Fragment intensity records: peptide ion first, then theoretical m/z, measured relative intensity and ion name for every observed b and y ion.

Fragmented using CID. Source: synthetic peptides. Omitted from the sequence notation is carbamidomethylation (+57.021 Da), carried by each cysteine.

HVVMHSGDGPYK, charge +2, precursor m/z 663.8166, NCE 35
237.135 (200) b2
318.653 (180) y6^2+
336.203 (70) b3
407.229 (20) y3
460.706 (20) b9^2+
464.250 (350) y4
467.243 (80) b4
509.232 (30) b10^2+
545.753 (30) y10^2+
579.277 (20) y5
590.764 (80) b11^2+
595.287 (170) y11^2+
604.302 (100) b5
636.299 (60) y6
691.334 (50) b6
723.331 (90) y7
748.356 (10) b7
860.390 (160) y8
863.383 (440) b8
920.404 (20) b9
991.430 (280) y9
1090.499 (1000) y10
1180.520 (20) b11
1189.567 (70) y11

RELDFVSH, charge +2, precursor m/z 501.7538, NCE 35
156.077 (470) y1
243.109 (76) y2
257.635 (121) b4^2+
286.151 (455) b2
342.177 (15) y3
359.182 (364) y6^2+
399.235 (45) b3
424.219 (151) b7^2+
489.246 (136) y4
514.262 (61) b4
604.273 (15) y5
661.330 (394) b5
717.357 (1000) y6
846.399 (61) y7
847.431 (667) b7

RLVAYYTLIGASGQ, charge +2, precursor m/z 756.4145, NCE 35
270.192 (10) b2
291.130 (100) y3
362.167 (30) y4
369.261 (50) b3
419.188 (330) y5
440.298 (50) b4
490.782 (20) b8^2+
532.273 (230) y6
547.324 (60) b9^2+
575.835 (130) b10^2+
603.361 (140) b5
611.353 (130) b11^2+
645.357 (110) y7
654.869 (60) b12^2+
683.380 (30) b13^2+
746.404 (90) y8
766.425 (130) b6
867.472 (110) b7
909.468 (120) y9
980.556 (330) b8
1072.531 (40) y10
1093.641 (1000) b9
1143.568 (50) y11
1150.662 (90) b10
1221.699 (300) b11
1308.731 (120) b12
1365.753 (100) b13

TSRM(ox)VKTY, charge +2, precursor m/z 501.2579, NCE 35
182.081 (108) y1
283.129 (432) y2
345.188 (27) b3
360.197 (162) b6^2+
411.224 (1000) y3
450.734 (27) y7^2+
492.223 (933) b4
591.292 (176) b5
657.328 (14) y5
719.387 (784) b6
820.435 (27) b7

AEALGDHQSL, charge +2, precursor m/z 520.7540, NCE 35
201.087 (330) b2
219.134 (50) y2
272.124 (480) b3
347.193 (20) y3
385.208 (250) b4
411.691 (40) b8^2+
420.714 (240) y8^2+
442.230 (40) b5
455.207 (380) b9^2+
484.251 (80) y4
485.235 (50) y9^2+
557.257 (40) b6
599.278 (110) y5
656.300 (1000) y6
694.315 (30) b7
769.384 (390) y7
822.374 (150) b8
840.421 (600) y8
909.406 (140) b9

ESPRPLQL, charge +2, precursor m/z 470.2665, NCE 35
217.082 (30) b2
260.160 (190) y2
284.148 (150) b5^2+
340.690 (180) b6^2+
362.229 (190) y6^2+
373.245 (80) y3
404.719 (1000) b7^2+
470.297 (10) y4
567.289 (50) b5
680.373 (250) b6
723.451 (90) y6
808.431 (130) b7
810.483 (10) y7

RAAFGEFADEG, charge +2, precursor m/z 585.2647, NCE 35
205.082 (30) y2
228.146 (10) b2
299.183 (40) b3
320.109 (70) y3
390.195 (30) b7^2+
391.146 (50) y4
425.714 (80) b8^2+
446.251 (90) b4
483.227 (170) b9^2+
503.272 (30) b5
538.214 (260) y5
547.749 (1000) b10^2+
632.315 (210) b6
667.257 (20) y6
724.278 (40) y7
779.383 (180) b7
850.421 (330) b8
871.347 (50) y8
942.384 (20) y9
965.448 (250) b9

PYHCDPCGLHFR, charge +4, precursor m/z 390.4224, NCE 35
175.119 (10) y1
199.595 (40) b3^2+
230.127 (70) y3^2+
279.610 (40) b4^2+
296.150 (80) y7^3+
315.180 (20) y5^2+
322.187 (80) y2
337.124 (680) b5^2+
395.195 (30) y6^2+
398.182 (50) b3
413.167 (30) b10^3+
433.522 (40) y10^3+
443.721 (1000) y7^2+
459.246 (80) y3
487.877 (200) y11^3+
494.176 (80) b8^2+
501.235 (50) y8^2+
572.330 (20) y4
581.250 (80) y9^2+
629.352 (60) y5
673.240 (20) b5
789.382 (20) y6

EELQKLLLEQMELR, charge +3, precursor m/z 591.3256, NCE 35
175.119 (84) y1
259.092 (53) b2
274.647 (53) y4^2+
288.203 (347) y2
338.676 (189) y5^2+
371.211 (168) b6^2+
372.177 (42) b3
403.197 (305) y6^2+
417.246 (769) y3
427.753 (32) b7^2+
459.739 (642) y7^2+
484.295 (105) b8^2+
500.235 (84) b4
516.281 (147) y8^2+
548.286 (1000) y4
572.823 (158) y9^2+
612.845 (158) b10^2+
628.330 (116) b5
636.871 (600) y10^2+
676.345 (1000) y5
678.366 (147) b11^2+
700.900 (337) y11^2+
741.414 (32) b6
742.887 (126) b12^2+
757.442 (432) y12^2+
799.429 (74) b13^2+
805.387 (642) y6
821.963 (11) y13^2+
854.498 (95) b7
918.471 (347) y7
967.582 (42) b8
1031.555 (21) y8
1096.625 (21) b9

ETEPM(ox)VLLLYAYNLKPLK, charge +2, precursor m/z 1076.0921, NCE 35
357.250 (177) y3
457.193 (29) b4
485.345 (88) y4
598.429 (59) y5
668.405 (59) y11^2+
703.297 (118) b6
712.472 (88) y6
724.947 (59) y12^2+
816.381 (206) b7
847.999 (88) y14^2+
875.535 (235) y7
896.526 (1000) y15^2+
897.971 (118) b15^2+
929.465 (147) b8
946.572 (500) y8
961.047 (235) y16^2+
1003.039 (177) b17^2+
1011.571 (206) y17^2+
1042.549 (265) b9
1109.635 (676) y9
1205.612 (88) b10
1222.719 (412) y10
1276.649 (88) b11
1335.803 (500) y11
1439.713 (59) b12
1448.888 (353) y12
1547.956 (59) y13
1666.840 (88) b14
1794.935 (88) b15
1891.987 (59) b16

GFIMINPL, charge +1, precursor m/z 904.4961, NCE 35
318.181 (90) b3
343.198 (80) y3
449.222 (170) b4
456.282 (50) y4
562.306 (480) b5
587.322 (80) y5
676.349 (1000) b6
700.406 (120) y6
773.401 (90) b7

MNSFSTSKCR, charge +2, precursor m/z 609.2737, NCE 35
175.119 (15) y1
246.091 (118) b2
333.123 (132) b3
335.150 (147) y2
369.682 (74) y6^2+
442.203 (15) b8^2+
443.216 (74) y7^2+
463.245 (132) y3
480.191 (44) b4
486.732 (765) y8^2+
522.218 (29) b9^2+
543.753 (338) y9^2+
550.277 (279) y4
567.223 (103) b5
651.324 (309) y5
738.356 (1000) y6
883.398 (29) b8
885.425 (279) y7
972.457 (294) y8
1043.428 (44) b9
1086.500 (59) y9